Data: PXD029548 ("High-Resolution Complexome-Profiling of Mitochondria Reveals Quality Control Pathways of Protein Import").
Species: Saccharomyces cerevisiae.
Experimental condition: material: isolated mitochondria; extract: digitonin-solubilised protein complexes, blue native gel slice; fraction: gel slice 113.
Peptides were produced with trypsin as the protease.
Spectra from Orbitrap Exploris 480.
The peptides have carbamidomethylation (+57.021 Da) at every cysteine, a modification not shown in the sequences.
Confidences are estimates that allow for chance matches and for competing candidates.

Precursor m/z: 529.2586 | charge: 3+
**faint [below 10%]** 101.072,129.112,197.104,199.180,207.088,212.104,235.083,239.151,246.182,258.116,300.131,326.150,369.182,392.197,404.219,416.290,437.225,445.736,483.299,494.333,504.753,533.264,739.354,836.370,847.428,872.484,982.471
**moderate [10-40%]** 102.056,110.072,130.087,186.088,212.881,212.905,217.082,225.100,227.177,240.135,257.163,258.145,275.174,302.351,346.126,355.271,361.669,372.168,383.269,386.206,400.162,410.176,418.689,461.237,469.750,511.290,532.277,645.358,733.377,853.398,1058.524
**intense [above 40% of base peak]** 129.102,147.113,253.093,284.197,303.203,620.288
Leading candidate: (fo)-SHFKPNNISEEQK (prob. 0.75); else S(fo)HFKPNNISEEQK (prob. 0.10)
Protein match: LETM1 domain-containing protein YLH47, mitochondrial (YLH47, Q06493); Protein's organism: Saccharomyces cerevisiae
Fragment matches (first sequence): 101.072 [imm(Q)]; 102.056 [imm(E)]; 110.072 [imm(H)]; 129.102 [y1-H2O]; 130.087 [y1-NH3]; 147.113 [y1]; 212.104 [PN internal]; 217.082 [SE internal]; 225.100 [a2]; 235.083 [b2-H2O]; 253.093 [b2]; 257.163 [y2-H2O]; 258.145 [y2-NH3]; 275.174 [y2]; 346.126 [SEE internal]; 361.669 [b6-NH3 2+]; 372.168 [a3]; 386.206 [y3-H2O]; 400.162 [b3]; 404.219 [y3]; 418.689 [b7-NH3 2+]; 533.264 [y4]; 620.288 [y5]; 733.377 [y6]; 739.354 [b6]; 836.370 [b7-NH3]; 847.428 [y7]; 853.398 [b7]; 1058.524 [y9]